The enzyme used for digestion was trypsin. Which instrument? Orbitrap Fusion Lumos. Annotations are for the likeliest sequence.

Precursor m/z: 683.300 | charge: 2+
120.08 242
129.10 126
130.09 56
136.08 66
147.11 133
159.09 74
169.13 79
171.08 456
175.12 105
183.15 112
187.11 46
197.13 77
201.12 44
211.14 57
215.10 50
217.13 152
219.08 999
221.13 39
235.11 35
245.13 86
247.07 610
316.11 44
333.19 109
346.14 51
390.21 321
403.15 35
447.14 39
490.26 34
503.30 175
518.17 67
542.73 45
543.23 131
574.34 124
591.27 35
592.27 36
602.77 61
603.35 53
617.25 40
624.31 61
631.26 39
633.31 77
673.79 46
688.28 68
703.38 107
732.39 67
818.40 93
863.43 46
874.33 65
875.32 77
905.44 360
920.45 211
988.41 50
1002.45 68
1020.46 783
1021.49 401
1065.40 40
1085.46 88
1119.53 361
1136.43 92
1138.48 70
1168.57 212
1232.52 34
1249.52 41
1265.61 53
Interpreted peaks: y1-H2O = 129.10, y1-NH3 = 130.09, y1 = 147.11, Imm-W = 159.09, int. VD-CO = 187.11, int. VD = 215.10, a2 = 219.08, b2 = 247.07, int. DEA = 316.11, y2 = 333.19, b3 = 346.14, y3 = 390.21, int. SDEA = 403.15, int. DSDE = 447.14, y4 = 503.30, y5 = 574.34, y6 = 703.38, y7 = 818.40, y8 = 905.44, y9-H2O = 1002.45, y9 = 1020.46, y10 = 1119.53
Peptide call: DMVDSDEALGWK [probable, 90%]
Molecular formula: C58H88N14O22S
Share of listed intensity explained: 55%
Cleavages seen: 10 of 11